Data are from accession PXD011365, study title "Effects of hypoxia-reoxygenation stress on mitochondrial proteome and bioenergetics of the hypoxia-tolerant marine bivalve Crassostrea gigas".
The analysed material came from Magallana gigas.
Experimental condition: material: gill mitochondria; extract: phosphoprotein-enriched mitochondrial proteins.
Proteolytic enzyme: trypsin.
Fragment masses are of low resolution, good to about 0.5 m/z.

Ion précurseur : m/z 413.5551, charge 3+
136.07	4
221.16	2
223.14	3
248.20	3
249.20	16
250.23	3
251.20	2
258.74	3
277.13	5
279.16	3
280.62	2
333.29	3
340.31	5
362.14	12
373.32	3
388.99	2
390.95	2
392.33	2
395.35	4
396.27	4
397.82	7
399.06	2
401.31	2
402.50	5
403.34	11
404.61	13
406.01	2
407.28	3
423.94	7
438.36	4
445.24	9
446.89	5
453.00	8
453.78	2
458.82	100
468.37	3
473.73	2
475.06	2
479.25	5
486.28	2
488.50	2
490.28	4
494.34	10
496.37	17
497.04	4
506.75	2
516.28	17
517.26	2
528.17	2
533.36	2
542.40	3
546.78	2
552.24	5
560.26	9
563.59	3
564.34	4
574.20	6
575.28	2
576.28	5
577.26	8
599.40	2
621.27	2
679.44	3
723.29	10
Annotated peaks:
- 560.26: y5
- 723.29: y6 +Y
- 362.14: y6++
- 445.24: b4
- 516.28: b5 +A
- 679.44: b6 +Y
- 136.07: Y immonium
- 517.26: b5 M+1
Candidate: MTVLAYNDALK
Reliability: 95%
Other candidates: none close
Molecular formula: C55H91N13O17S | Theoretical neutral mass: 1237.6377 Da | Intensity explained: 16% | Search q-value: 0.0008 | Neutral mass: 1237.643 Da | Residues the ladder does not order: M1-L4, N7-K11